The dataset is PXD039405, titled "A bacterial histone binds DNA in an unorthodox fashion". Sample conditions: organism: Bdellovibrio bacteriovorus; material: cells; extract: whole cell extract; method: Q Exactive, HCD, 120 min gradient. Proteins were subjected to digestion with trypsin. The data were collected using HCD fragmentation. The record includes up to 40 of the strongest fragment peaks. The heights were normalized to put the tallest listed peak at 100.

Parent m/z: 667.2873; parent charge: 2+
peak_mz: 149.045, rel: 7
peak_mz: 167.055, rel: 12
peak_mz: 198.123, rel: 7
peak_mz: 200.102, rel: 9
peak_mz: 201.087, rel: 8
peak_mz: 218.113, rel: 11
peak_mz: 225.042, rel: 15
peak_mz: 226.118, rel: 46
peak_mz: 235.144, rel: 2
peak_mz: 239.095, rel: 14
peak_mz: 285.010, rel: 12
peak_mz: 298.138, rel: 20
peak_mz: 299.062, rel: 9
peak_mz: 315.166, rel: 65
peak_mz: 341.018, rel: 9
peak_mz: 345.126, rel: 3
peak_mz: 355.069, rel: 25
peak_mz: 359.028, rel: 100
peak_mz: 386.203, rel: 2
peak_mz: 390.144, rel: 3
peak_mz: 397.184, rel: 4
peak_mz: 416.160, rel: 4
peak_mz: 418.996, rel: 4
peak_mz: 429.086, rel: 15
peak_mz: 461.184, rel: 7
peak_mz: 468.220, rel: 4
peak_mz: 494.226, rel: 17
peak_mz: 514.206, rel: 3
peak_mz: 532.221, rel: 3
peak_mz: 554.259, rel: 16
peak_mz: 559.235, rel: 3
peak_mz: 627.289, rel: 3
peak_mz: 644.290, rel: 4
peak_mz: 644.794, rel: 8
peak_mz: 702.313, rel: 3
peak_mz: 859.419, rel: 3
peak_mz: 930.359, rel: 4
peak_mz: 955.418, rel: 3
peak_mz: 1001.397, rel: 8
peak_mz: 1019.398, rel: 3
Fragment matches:
| m/z | ion |
|---|---|
| 218.113 | y2 |
| 315.166 | y3 |
| 386.203 | y4 |
| 644.290 | y6 |
| 390.144 | b5 |
| 461.184 | b6 |
| 532.221 | b7 |
| 1019.398 | b12 |
| 200.102 | y2-H2O |
| 201.087 | y2-NH3 |
| 298.138 | y3-NH3 |
| 397.184 | b6-CH4SO |
| 468.220 | b7-CH4SO |
| 514.206 | b7-H2O |
| 930.359 | b11-H2O |
| 955.418 | b12-CH4SO |
| 1001.397 | b12-H2O |
Suggested sequence: M[+15.9949]GGGAAAGTEEAPQA, almost certain
Modified residues: oxidation on M1; Chemical formula: C52H84N16O23S; Calculated mass: 1332.5616 Da; Error: -1.2 ppm; Bonds covered: 7 of 14; Taxon: Bdellovibrio bacteriovorus; Neutral mass: 1332.560 Da